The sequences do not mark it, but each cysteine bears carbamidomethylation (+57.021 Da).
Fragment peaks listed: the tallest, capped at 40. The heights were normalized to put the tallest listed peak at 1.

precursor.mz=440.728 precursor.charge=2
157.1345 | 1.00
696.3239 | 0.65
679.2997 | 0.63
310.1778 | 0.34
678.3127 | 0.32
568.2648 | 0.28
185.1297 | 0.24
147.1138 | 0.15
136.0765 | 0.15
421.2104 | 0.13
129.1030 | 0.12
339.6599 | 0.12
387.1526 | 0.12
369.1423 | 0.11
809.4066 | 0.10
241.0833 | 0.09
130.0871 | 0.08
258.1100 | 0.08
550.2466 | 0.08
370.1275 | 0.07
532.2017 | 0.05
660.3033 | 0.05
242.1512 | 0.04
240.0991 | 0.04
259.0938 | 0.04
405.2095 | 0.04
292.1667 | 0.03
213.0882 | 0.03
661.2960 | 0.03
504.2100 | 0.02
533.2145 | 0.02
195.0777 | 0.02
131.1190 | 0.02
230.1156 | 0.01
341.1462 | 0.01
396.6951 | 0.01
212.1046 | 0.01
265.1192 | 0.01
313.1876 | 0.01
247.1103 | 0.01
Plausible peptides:
- ALQEEYK | 98%
Mods: none | Molecular formula: C39H61N9O14 | Intensity explained: 92% | Bonds covered: 5 of 6 | Neutral mass: 879.441 Da | Residues whose order the peaks leave open: none
Fragment matches: {"a2": 157.1345, "y5": 696.3239, "y5-NH3": 679.2997, "y2": 310.1778, "y5-H2O": 678.3127, "y4": 568.2648, "b2": 185.1297, "y1": 147.1138, "Imm-Y": 136.0765, "y3-H2O": 421.2104, "y1-H2O": 129.1030, "y5-H2O++": 339.6599, "internal QEE": 387.1526, "internal QEE-H2O": 369.1423, "y6": 809.4066, "internal EE-H2O": 241.0833, "y1-NH3": 130.0871, "internal QE": 258.1100, "internal LQ": 242.1512, "internal QE-H2O": 240.0991, "internal EE": 259.0938, "y6++": 405.2095, "y2-H2O": 292.1667, "internal QE-CO": 230.1156, "y6-NH3++": 396.6951, "b3": 313.1876}

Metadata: The sample originates from Homo sapiens. Digestion enzyme: trypsin. MS/MS fragmentation: HCD.